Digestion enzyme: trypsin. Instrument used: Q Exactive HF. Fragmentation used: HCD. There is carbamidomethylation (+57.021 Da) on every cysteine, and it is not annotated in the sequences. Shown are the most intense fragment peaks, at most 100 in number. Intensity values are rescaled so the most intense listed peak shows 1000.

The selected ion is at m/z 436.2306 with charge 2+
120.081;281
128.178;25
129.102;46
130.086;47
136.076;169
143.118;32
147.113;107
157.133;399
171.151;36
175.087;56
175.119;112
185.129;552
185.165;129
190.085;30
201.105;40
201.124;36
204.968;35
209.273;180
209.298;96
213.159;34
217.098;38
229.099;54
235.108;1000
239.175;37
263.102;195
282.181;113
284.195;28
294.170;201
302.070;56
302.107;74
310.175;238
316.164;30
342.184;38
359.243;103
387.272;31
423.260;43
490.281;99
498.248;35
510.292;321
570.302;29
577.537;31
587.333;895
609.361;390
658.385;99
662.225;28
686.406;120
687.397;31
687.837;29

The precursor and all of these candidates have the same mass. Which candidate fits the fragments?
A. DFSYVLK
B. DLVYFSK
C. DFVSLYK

Pick C, DFVSLYK.

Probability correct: 99%
Peak assignments: 235.11 a2; 609.36 y5; 510.29 y4; 120.08 imm(F); 310.18 y2; 263.10 b2; 136.08 imm(Y); 147.11 y1; 130.09 y1-NH3; 129.10 y1-H2O; 423.26 y3; 201.12 int(SL)